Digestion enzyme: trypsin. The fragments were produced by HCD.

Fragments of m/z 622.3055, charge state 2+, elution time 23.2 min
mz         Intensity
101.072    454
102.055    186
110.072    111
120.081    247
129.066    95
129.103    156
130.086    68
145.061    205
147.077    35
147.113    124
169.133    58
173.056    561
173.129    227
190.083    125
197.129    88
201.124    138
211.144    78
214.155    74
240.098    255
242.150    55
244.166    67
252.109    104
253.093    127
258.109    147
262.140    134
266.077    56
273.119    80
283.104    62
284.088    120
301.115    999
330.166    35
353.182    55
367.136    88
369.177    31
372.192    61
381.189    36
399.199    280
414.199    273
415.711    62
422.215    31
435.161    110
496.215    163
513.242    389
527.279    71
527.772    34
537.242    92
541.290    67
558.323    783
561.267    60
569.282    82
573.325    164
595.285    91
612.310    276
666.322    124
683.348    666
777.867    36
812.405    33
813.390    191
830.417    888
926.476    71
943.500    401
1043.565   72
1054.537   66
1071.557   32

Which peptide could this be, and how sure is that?
[Carbamyl]-EQLFAVNHDK (prob. 0.90)

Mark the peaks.
Imm-Q = 101.072; Imm-E = 102.055; Imm-H = 110.072; Imm-F = 120.081; y1-18 = 129.103; y1-17 = 130.086; a1 = 145.061; y1 = 147.113; b1 = 173.056; int(QL-28) = 214.155; int(QL) = 242.150; int(NH) = 252.109; int(HD) = 253.093; y2 = 262.140; a2 = 273.119; b2-18 = 283.104; b2-17 = 284.088; b2 = 301.115; int(NHD) = 367.136; y3-18 = 381.189; y3 = 399.199; b3 = 414.199; y7^2+ = 415.711; int(AVNH) = 422.215; y4-17 = 496.215; y4 = 513.242; y9-18^2+ = 527.279; y9-17^2+ = 527.772; b4 = 561.267; y5-17 = 595.285; y5 = 612.310; y6-17 = 666.322; y6 = 683.348; y7-18 = 812.405; y7-17 = 813.390; y7 = 830.417; y8-17 = 926.476; y8 = 943.500; y9-17 = 1054.537; y9 = 1071.557